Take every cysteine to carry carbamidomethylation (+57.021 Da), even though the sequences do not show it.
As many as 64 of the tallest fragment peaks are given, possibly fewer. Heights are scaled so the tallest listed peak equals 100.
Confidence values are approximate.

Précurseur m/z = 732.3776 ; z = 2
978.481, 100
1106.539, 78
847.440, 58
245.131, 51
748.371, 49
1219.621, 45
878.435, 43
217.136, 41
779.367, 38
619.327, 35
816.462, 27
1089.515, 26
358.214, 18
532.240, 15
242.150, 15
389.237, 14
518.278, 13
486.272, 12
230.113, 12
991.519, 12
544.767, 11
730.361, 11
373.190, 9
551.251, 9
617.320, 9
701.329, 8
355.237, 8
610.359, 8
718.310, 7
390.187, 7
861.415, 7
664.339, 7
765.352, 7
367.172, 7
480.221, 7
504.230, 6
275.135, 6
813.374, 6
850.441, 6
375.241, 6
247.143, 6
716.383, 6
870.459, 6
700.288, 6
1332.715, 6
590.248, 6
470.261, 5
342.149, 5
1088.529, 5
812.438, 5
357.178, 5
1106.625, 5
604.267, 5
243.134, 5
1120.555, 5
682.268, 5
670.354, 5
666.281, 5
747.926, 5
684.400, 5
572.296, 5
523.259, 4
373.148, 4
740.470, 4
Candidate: MLIQMVETELEK
ID confidence: firm
Close rivals: none
PTMs: none
Observed mass: 1462.741 Da
Residues whose order the peaks leave open: L10-K12
Explained peaks: {"217.14": "a2", "242.15": "int IQ", "243.13": "int EL", "245.13": "b2", "358.21": "b3", "373.19": "int IQM", "389.24": "y3", "486.27": "b4", "518.28": "y4", "544.77": "y9-H2O 2+", "617.32": "b5", "619.33": "y5", "716.38": "b6", "730.36": "y6-H2O", "748.37": "y6", "847.44": "y7", "978.48": "y8", "1088.53": "y9-H2O", "1089.52": "y9-NH3", "1106.54": "y9", "1219.62": "y10", "1332.72": "y11"}

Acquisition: Taxonomy: Arabidopsis thaliana. Recorded for this sample: extract: IgG bead affinity purification, in-gel tryptic digest. Peptides were generated by digestion with trypsin. Tandem mass spectra were obtained on maXis.